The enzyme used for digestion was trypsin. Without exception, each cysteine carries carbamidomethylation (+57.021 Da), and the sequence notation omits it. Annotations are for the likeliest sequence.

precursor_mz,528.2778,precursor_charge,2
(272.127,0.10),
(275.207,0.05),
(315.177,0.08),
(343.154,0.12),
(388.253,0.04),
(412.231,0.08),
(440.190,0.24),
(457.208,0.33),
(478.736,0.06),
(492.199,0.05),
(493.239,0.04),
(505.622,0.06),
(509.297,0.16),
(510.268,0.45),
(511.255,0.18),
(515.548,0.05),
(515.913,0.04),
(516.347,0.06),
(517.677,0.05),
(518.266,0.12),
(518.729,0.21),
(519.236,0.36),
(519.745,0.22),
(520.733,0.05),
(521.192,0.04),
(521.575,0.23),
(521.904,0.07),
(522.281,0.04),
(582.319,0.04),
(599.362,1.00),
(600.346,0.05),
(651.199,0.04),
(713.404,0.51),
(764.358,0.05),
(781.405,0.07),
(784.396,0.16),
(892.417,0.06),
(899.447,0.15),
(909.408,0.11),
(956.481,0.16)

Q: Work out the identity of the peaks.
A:
y3 +LQK: 388.253
y5 +PN: 599.362
y6 +N: 713.404
y8 +DA: 899.447
y9 +G: 956.481
y9^2: 478.736
b3 +VGD: 272.127
b4 +A: 343.154
b5 +N: 457.208
b8 +PNL: 781.405
b9 +Q: 909.408
y5-17: 582.319
b5-17: 440.190
b8-17: 764.358
b9-17: 892.417
p-17^2: 519.745

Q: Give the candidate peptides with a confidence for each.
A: VGDANPNLQK, 0.99

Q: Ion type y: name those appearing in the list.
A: y3, y5, y6, y8 and y9.

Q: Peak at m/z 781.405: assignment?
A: Identity of m/z 781.405: b8 - the first 8 residues (VGDANPNL), charge 1+.

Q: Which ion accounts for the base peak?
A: m/z 599.362 = y5; the last 5 residues (PNLQK), charge 1+.